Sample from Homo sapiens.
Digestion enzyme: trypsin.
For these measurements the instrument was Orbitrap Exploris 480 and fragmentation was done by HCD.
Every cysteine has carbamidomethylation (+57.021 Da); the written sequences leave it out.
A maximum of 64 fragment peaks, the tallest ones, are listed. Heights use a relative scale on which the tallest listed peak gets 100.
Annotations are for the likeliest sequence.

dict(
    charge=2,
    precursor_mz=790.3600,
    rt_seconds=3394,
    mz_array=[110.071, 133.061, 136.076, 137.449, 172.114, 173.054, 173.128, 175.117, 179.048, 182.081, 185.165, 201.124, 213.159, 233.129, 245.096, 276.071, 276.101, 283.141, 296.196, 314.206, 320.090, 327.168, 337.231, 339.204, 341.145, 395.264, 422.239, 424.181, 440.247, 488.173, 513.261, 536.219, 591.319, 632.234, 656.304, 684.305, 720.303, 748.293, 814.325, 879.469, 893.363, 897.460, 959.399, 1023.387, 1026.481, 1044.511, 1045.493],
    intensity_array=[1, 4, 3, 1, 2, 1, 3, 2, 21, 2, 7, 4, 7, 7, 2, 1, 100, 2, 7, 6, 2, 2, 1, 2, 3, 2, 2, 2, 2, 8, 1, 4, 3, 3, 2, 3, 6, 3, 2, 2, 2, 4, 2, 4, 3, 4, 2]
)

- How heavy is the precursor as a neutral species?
  That works out to 1578.705 Da: (m/z − 1.00728) × 2.

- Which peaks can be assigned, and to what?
  179.05 -> y1; 276.10 -> y2; 536.22 -> y4; 1023.39 -> y9; 213.16 -> b2; 314.21 -> b3; 897.46 -> b10; 1044.51 -> b11; 296.20 -> b3-H2O; 395.26 -> b4-H2O; 1026.48 -> b11-H2O; 185.17 -> a2; 173.05 -> GD internal; 173.13 -> VT-CO internal; 201.12 -> VT internal; 245.10 -> M(ox)P internal; 320.09 -> GDM(ox) internal; 341.15 -> PAGD internal; 136.08 -> imm. Y

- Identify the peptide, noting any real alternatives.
  IVTVGSPAGDM(ox)PYPC
Reliability: high, 98%

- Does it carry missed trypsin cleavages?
  No, none.

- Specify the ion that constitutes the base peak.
  m/z 276.101 is assigned as y2, that is, the last 2 residues (PC), charge 1+.